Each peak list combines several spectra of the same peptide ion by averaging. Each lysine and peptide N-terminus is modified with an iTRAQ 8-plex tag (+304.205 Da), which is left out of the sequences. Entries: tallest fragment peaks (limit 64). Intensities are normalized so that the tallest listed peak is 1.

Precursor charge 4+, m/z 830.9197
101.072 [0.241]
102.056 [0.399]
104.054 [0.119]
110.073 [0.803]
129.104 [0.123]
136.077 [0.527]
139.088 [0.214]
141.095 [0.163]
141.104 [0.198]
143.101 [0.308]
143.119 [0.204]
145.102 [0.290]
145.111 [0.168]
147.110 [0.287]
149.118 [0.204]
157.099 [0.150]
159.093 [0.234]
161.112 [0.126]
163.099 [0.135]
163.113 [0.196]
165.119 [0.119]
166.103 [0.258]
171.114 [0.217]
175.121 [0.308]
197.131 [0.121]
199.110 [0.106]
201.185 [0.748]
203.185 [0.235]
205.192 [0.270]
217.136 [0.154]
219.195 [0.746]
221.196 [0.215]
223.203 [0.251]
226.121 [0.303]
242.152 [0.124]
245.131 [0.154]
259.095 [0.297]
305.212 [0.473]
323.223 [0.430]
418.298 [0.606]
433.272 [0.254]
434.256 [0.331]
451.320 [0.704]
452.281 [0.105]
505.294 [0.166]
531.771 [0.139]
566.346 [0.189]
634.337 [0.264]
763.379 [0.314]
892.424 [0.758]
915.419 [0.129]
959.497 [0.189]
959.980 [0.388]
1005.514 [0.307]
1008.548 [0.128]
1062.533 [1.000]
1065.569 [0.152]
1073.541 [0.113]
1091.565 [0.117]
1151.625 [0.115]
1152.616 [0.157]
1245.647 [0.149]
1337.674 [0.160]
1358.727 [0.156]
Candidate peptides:
  EAEEELGIAGVPFAEHGQFYFEDK (confident)
Mods: only the fixed ones | Chemical formula: C138[13C]14H222N34[15N]2O47 | Intensity explained: 41% | Cleavages seen: 12 of 23 | Protein: Uncharacterized Nudix hydrolase YfcD (yfcD, P65556) | Position in protein: 88-111 | Order taken from the database: A9-V11, P12-H16, G17-E22
Peak assignments: 101.072: Imm-Q | 102.056: Imm-E | 110.073: Imm-H | 136.077: Imm-Y | 242.152: int GIA | 305.212: tag ion | 434.256: b1 | 451.320: y1 | 505.294: b2 | 566.346: y2 | 634.337: b3 | 763.379: b4 | 892.424: b5 | 959.980: y13++ | 1005.514: b6 | 1062.533: b7 | 1073.541: y16++ | 1337.674: y8

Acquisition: organism=Escherichia coli. Frag. method: HCD.